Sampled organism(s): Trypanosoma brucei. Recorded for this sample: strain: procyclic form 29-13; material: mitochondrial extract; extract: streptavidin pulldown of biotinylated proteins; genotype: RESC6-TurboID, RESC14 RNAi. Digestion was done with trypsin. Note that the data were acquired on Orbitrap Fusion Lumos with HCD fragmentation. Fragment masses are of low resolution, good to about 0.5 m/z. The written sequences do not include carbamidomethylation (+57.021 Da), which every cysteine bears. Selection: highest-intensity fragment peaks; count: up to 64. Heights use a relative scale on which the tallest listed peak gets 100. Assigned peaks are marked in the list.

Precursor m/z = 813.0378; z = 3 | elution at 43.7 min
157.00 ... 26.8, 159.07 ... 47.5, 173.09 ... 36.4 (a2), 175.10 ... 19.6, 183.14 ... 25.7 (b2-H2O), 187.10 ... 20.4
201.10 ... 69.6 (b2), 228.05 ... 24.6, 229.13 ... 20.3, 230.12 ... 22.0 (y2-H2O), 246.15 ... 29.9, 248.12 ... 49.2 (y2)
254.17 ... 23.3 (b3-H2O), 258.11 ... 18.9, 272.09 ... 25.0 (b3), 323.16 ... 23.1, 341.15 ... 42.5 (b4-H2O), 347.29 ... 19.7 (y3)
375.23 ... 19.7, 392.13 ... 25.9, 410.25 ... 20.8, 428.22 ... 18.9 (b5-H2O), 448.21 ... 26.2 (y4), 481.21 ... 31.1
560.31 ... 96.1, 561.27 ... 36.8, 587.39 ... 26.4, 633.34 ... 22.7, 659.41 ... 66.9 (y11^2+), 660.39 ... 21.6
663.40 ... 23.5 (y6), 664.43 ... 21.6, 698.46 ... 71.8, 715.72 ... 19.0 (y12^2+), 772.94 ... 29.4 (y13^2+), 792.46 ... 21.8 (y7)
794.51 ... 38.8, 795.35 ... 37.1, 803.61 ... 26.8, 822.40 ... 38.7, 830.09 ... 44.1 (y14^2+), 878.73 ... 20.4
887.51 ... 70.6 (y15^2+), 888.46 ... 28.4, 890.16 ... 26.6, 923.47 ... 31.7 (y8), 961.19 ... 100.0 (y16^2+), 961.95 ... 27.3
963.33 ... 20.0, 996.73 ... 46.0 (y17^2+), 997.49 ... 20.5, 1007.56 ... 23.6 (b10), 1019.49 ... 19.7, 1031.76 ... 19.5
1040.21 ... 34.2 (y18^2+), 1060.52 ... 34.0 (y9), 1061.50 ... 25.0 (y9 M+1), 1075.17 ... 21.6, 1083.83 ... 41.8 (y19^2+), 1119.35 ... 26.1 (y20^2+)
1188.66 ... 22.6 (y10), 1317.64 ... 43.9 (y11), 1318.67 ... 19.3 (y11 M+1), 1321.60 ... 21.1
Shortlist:
#1 EAASSAFDNNIEQHMESQTVTK [0.99]
Mods: none
Monoisotopic mass: 2436.0863 Da
Mass error: +2.1 ppm
Matched intensity: 52%
Cleavages seen: 18 of 21
From protein: Kinetoplast-associated protein, putative (Tb08.10K10.440, Q57YV4)
Residues: 97-118
Protein's organism: Trypanosoma brucei
Residues the ladder does not order: E1-A2, S17-Q18, T21-K22